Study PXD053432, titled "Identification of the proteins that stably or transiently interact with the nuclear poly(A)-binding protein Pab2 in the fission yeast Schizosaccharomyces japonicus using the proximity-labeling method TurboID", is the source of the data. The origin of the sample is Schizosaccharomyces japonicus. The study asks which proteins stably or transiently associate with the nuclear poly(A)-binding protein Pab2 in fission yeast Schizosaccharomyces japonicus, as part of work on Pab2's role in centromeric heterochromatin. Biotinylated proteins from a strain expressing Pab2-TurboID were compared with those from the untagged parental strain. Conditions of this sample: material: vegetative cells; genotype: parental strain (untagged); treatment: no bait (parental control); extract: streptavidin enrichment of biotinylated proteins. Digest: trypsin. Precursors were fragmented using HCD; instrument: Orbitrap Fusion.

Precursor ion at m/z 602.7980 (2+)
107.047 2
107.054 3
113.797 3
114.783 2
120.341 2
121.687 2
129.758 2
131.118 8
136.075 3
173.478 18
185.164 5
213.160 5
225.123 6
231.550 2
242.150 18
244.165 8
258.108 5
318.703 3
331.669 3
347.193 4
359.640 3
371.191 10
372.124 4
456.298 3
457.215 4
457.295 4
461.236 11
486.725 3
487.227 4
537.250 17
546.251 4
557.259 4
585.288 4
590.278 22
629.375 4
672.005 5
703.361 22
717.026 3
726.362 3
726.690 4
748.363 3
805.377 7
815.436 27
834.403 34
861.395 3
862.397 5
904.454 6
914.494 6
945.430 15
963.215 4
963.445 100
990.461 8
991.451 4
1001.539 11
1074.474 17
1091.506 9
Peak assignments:
y3	347.193
y4	461.236
y5	590.278
y6	703.361
y7	834.403
y8	963.445
y9	1091.506
y9++	546.251
b2	242.150
b3	371.191
y8-H2O	945.430
y9-NH3	1074.474
y9-H2O++	537.250
b2-NH3	225.123
internal-QE	258.108
Interpretation: IQEMIENAEK (confidence 99%)
Calculated monoisotopic mass: 1203.5805 Da; Error: +0.8 ppm; Intensity explained: 58%; Precursor neutral mass: 1203.581 Da